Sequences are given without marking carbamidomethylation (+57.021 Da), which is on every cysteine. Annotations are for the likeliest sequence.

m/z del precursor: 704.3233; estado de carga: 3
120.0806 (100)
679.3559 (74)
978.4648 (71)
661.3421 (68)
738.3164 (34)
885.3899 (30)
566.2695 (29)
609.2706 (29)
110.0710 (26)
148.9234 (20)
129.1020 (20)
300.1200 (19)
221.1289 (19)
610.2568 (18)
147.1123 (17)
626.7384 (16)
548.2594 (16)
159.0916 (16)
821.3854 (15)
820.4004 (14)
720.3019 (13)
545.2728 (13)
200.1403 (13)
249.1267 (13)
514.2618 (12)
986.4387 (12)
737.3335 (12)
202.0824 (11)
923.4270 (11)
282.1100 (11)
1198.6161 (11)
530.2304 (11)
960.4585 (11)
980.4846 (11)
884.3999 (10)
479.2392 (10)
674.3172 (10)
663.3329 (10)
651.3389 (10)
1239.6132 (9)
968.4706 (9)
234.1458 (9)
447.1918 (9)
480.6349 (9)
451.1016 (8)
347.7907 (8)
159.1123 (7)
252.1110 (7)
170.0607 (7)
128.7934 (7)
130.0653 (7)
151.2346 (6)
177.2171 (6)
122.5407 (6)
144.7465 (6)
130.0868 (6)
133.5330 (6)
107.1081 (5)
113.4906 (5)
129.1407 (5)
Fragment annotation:
- 147.1123: y_1 +K
- 234.1458: y_2 +S
- 609.2706: y_5 +NM(+15.99)N
- 738.3164: y_6 +Q(+0.98)
- 885.3899: y_7 +F
- 986.4387: y_8 +T
- 479.2392: b_4
- 566.2695: b_5 +S
- 679.3559: b_6 +L
- 978.4648: b_9 +PSD
- 129.1020: y_1-H2O
- 130.0868: y_1-NH3
- 545.2728: y_5-CH4SO
- 674.3172: y_6-CH4SO
- 720.3019: y_6-H2O
- 821.3854: y_7-CH4SO
- 548.2594: b_5-H2O
- 661.3421: b_6-H2O
- 960.4585: b_9-H2O
- 200.1403: a_2
- 202.0824: internal NS
- 221.1289: internal FT-CO
- 249.1267: internal FT
- 252.1110: internal NH
- 282.1100: internal PSD-H2O
- 300.1200: internal PSD
- 447.1918: internal PSDF
- 110.0710: immonium H
- 120.0806: immonium F
Top hit: NLNHSLPSDFTFQ(+0.98)NM(+15.99)NSK
P(correct): 50%
Other possibilities: NLNHSLPSDFTFQNM(+15.99)N(+0.98)SK (20%); NLNHSLPSDFTFQN(+0.98)M(+15.99)NSK (20%); NLNHSLPSDFTFQNM(+15.99)NSK as its M+1 isotope (5%)
From protein: Serine/threonine-protein kinase 38 (STK38, Q15208); Protein positions: 248-265; Species: Homo sapiens

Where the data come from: Organism of origin: Homo sapiens. Recorded for this sample: strain: HEK293T; material: cells; treatment: insulin; dose: 100 nM; time: 30 min; extract: anti-FLAG immunoprecipitation. Cleavage enzyme: trypsin. The measurements were made on Orbitrap Fusion Lumos. Multiply charged fragments may be listed at their singly charged m/z, since the data were charge-deconvoluted.